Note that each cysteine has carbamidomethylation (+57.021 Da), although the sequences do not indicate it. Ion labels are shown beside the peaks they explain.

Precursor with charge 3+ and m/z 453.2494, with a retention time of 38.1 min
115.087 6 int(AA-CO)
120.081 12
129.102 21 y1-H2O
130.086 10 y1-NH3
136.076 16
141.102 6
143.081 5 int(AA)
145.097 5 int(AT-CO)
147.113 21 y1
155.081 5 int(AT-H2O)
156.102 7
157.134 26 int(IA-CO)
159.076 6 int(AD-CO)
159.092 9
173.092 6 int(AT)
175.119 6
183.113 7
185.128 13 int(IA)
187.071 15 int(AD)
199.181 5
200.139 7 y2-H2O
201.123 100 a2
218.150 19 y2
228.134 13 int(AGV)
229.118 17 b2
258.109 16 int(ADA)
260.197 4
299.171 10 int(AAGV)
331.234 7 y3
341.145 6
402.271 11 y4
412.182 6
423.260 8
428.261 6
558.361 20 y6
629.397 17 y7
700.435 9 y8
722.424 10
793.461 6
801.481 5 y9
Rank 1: DIADAATAAGVAIAK
Posterior probability: 99%
Elemental formula: C58H100N16O21
Mass error: +1.1 ppm
Matched intensity: 78%
Bond coverage: 9 of 14
Taxon: Aliivibrio salmonicida
Residues whose order the peaks leave open: D1-I2, A3-A6, G10-V11

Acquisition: The sample under study is from Aliivibrio salmonicida LFI1238. The protease used was trypsin. MS instrument: Q Exactive | fragmentation: HCD.